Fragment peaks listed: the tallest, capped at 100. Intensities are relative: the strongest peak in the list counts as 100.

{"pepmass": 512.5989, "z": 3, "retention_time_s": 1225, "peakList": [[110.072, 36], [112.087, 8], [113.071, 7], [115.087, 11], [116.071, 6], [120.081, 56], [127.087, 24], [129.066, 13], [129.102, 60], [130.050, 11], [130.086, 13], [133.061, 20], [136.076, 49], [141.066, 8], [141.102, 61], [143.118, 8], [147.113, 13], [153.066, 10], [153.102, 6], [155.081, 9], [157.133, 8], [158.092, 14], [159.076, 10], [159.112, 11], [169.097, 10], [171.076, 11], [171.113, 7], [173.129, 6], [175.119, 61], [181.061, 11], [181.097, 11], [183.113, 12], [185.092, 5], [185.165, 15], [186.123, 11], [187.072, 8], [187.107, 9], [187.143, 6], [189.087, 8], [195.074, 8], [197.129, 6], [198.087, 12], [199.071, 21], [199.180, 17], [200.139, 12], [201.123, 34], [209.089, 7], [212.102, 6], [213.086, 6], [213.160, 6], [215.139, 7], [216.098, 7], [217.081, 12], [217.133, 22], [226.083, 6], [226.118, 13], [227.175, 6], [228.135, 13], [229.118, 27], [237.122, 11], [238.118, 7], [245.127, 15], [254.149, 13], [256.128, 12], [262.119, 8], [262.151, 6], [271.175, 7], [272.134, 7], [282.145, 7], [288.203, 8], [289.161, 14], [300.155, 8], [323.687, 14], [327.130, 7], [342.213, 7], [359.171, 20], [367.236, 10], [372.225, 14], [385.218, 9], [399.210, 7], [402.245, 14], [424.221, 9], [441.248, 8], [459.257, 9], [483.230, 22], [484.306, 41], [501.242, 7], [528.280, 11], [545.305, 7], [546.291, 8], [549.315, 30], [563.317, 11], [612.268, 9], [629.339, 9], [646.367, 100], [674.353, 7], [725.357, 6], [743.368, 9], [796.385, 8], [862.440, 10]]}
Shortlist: {"(cam)-KSVSSQSEPFNLR": "60%", "K(cam)SVSSQSEPFNLR": "25%"}
Too few site-determining ions to place the modification firmly.
Measured neutral mass: 1534.775 Da
Fragment annotation under the best match: {"112.09": "R-NH3 immonium", "120.08": "F immonium", "158.09": "y1-NH3", "175.12": "y1", "186.12": "b1", "256.13": "b2-NH3", "271.18": "y2-NH3", "288.20": "y2", "323.69": "y5++", "359.17": "int. PFN", "372.23": "b3", "385.22": "y3-NH3", "402.25": "y3", "441.25": "b4-H2O", "459.26": "b4", "528.28": "b5-H2O", "546.29": "b5", "549.32": "y4", "629.34": "y5-NH3", "646.37": "y5", "674.35": "b6", "743.37": "b7-H2O", "862.44": "y7"}

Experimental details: Cleavage enzyme: trypsin. Fragmentation was done with HCD.